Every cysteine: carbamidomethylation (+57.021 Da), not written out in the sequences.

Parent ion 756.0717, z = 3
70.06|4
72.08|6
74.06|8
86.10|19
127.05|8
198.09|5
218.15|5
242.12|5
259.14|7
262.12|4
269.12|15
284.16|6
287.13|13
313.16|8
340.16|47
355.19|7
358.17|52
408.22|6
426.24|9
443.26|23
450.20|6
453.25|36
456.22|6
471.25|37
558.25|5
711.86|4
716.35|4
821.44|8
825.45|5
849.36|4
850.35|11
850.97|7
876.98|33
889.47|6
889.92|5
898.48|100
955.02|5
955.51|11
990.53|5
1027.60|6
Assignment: GGTAAIPGPFGSGK[Carbamyl]TVTQHQLAK
Confidence: 0.25
Peaks accounted for:
70.06|4 imm. P
72.08|6 imm. V
74.06|8 y1^2+
86.10|19 imm. L/I
127.05|8 ?
198.09|5 b3-H2O
218.15|5 y2
242.12|5 ?
259.14|7 ?
262.12|4 ?
269.12|15 b4-H2O
284.16|6 ?
287.13|13 b4
313.16|8 ?
340.16|47 b5-H2O
355.19|7 ?
358.17|52 b5
408.22|6 ?
426.24|9 ?
443.26|23 a6
450.20|6 ?
453.25|36 b6-H2O
456.22|6 ?
471.25|37 b6
558.25|5 ?
711.86|4 ?
716.35|4 ?
821.44|8 y15^2+
825.45|5 y7
849.36|4 ?
850.35|11 ?
850.97|7 ?
876.98|33 ?
889.47|6 y17-H2O^2+
889.92|5 ?
898.48|100 y17^2+
955.02|5 y18^2+
955.51|11 ?
990.53|5 y19^2+
1027.60|6 ?

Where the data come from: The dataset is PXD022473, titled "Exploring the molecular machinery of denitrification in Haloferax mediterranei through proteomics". Taxon: Haloferax mediterranei ATCC 33500. Sample details: strain: R-4 (ATCC 33500); material: membrane fraction (detergent micelles); genotype: wild type; treatment: anaerobic with 50 mM nitrate (denitrifying); time: 6 days anaerobic incubation; medium: 20% salt water with 0.5% yeast extract; extract: Triton X-100 solubilised membrane proteins; method: reversed-phase peptide LC, positive ESI QTOF, Auto MS/MS. The peptides result from digestion with trypsin. How were the ions fragmented? By CID.